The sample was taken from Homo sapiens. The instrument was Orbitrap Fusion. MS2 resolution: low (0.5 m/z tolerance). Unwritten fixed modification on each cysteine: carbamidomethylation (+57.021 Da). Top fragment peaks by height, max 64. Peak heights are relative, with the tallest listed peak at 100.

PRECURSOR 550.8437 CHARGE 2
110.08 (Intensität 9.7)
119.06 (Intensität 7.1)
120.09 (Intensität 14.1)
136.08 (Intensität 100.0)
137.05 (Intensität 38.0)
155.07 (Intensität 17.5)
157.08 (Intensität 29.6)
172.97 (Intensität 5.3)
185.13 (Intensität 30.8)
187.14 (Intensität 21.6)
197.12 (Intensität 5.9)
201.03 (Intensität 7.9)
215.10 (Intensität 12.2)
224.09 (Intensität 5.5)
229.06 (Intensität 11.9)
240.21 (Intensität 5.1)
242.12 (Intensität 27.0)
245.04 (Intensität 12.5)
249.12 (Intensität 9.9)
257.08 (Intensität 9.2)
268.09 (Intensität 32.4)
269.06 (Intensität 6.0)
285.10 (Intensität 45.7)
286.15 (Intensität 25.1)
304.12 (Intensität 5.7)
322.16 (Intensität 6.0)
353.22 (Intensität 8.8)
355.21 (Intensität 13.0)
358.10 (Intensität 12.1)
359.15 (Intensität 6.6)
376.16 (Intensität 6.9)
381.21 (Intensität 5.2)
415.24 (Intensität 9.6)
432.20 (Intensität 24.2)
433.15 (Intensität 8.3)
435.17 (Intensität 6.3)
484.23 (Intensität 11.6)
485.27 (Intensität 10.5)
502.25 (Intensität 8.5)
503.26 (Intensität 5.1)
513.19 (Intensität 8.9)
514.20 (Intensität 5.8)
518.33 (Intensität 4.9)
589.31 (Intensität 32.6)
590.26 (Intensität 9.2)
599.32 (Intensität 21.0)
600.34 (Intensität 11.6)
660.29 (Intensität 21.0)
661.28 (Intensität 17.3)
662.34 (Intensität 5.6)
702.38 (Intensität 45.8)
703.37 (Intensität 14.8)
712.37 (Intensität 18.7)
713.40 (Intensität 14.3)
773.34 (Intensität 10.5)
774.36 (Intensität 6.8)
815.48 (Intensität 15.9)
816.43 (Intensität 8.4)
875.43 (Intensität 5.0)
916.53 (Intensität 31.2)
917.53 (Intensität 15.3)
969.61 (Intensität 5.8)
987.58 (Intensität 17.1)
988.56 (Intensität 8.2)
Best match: IATLISSFLK[Label:13C(6)15N(2)] (0.99)
Modified residues: a heavy SILAC label on K10; Chemical formula: C46[13C]6H89N9[15N]2O14; Theoretical neutral mass: 1099.6732 Da; Mass error: -0.4 ppm; Matched intensity: 40%; Bond coverage: 9 of 9; Precursor neutral mass: 1099.673 Da
Peak identities:
- 155.07: y1+
- 268.09: y2+
- 415.24: y3+
- 502.25: y4+
- 589.31: y5+
- 702.38: y6+
- 916.53: y8+
- 987.58: y9+
- 185.13: b2+
- 286.15: b3+
- 599.32: b6+
- 484.23: y4-H2O+
- 969.61: y9-H2O+
- 381.21: b4-H2O+
- 157.08: a2+
- 815.48: y7+ or b8-H2O+
- 120.09: imm(F)
- 590.26: y5+ 13C
- 703.37: y6+ 13C
- 917.53: y8+ 13C
- 988.56: y9+ 13C